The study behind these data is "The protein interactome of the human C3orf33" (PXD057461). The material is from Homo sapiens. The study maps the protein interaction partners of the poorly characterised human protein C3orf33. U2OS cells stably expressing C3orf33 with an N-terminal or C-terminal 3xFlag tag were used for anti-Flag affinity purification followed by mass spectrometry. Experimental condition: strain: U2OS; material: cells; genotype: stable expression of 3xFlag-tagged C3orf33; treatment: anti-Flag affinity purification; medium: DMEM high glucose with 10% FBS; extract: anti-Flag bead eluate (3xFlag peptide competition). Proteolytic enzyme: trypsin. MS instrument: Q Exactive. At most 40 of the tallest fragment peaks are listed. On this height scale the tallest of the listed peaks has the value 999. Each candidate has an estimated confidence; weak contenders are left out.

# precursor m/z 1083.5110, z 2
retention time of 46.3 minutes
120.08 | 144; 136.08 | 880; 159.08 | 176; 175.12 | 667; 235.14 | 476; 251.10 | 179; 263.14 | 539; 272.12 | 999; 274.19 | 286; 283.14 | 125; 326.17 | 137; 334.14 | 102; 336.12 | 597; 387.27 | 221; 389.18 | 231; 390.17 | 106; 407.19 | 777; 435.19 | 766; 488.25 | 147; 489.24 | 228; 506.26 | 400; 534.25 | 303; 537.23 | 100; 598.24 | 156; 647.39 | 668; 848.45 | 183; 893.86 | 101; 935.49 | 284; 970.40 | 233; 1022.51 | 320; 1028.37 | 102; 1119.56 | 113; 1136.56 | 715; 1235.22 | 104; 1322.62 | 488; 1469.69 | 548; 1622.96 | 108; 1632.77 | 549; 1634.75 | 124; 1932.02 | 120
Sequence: VGDYVYFE(+57.02)NSSSNPYLVR - probable, 90%
Calculated mass: 2165.0065 Da
Explained intensity: 81%
Cleavages seen: 13 of 17
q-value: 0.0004
Protein: Metastasis-associated protein MTA2 (MTA2, O94776)
Protein positions: 8-25
Taxon: Homo sapiens
Measured neutral mass: 2165.007 Da
Order not shown by the fragments: V1-D3, S12-N13, P14-Y15
Explained peaks: 120.08 (imm F), 136.08 (imm Y), 175.12 (y1), 235.14 (internal YV-CO), 263.14 (internal YV), 272.12 (b3), 274.19 (y2), 336.12 (internal GDY), 387.27 (y3), 407.19 (a4), 435.19 (b4), 488.25 (internal NPYL), 506.26 (a5), 534.25 (b5), 647.39 (y5), 848.45 (y7), 935.49 (y8), 1022.51 (y9), 1136.56 (y10), 1322.62 (y11), 1469.69 (y12), 1632.77 (y13)